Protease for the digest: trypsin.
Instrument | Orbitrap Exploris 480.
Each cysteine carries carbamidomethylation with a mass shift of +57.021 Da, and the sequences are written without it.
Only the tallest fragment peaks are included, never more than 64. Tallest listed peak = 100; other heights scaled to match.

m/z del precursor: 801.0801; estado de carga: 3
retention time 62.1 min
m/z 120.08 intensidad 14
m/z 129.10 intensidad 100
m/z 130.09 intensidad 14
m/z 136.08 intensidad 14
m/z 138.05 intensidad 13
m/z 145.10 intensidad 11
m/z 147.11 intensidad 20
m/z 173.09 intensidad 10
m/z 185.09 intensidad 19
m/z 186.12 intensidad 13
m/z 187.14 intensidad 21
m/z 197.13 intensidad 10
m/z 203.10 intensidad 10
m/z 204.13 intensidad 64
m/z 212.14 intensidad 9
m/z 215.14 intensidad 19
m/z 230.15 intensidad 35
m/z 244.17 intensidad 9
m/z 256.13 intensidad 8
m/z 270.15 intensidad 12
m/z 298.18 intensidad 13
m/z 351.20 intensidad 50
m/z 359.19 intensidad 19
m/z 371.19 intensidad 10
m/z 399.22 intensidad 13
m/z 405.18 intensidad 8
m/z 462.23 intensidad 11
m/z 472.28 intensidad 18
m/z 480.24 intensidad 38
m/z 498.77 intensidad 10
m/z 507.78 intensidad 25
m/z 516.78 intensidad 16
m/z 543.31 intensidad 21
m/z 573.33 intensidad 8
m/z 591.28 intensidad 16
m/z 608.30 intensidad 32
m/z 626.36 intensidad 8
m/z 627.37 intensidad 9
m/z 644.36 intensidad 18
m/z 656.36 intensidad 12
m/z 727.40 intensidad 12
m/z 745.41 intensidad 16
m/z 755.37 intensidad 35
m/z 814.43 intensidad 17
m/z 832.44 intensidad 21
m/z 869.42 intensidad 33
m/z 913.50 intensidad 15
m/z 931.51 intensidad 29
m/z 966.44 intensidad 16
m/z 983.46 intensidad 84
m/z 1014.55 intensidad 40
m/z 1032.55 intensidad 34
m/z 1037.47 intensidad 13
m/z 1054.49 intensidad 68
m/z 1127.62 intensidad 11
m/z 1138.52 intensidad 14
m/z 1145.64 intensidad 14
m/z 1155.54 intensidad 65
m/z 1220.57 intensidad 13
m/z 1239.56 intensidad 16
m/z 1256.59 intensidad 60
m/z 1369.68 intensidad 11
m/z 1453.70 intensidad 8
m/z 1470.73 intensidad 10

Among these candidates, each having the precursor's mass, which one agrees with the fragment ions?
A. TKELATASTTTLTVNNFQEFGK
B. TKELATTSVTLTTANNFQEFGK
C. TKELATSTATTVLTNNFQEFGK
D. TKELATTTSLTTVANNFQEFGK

B

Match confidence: 99%
Peak identities: 147.11 = y1; 204.13 = y2; 351.20 = y3; 480.24 = y4; 608.30 = y5; 755.37 = y6; 869.42 = y7; 983.46 = y8; 1054.49 = y9; 1155.54 = y10; 1256.59 = y11; 1369.68 = y12; 1470.73 = y13; 230.15 = b2; 359.19 = b3; 472.28 = b4; 543.31 = b5; 644.36 = b6; 745.41 = b7; 832.44 = b8; 931.51 = b9; 1032.55 = b10; 516.78 = b10 2+; 1145.64 = b11; 573.33 = b11 2+; 129.10 = y1-H2O; 130.09 = y1-NH3; 186.12 = y2-H2O; 462.23 = y4-H2O; 591.28 = y5-NH3; 966.44 = y8-NH3; 1037.47 = y9-NH3; 1138.52 = y10-NH3; 1239.56 = y11-NH3; 1453.70 = y13-NH3; 212.14 = b2-H2O; 626.36 = b6-H2O; 727.40 = b7-H2O; 814.43 = b8-H2O; 913.50 = b9-H2O; 1014.55 = b10-H2O; 507.78 = b10-H2O 2+; 1127.62 = b11-H2O; 145.10 = internal AT-CO; 173.09 = internal AT; 185.09 = internal TT-H2O; 187.14 = internal TL-CO; 197.13 = internal TL-H2O; 203.10 = internal TT; 215.14 = internal TL; 405.18 = internal FQE; 120.08 = Imm-F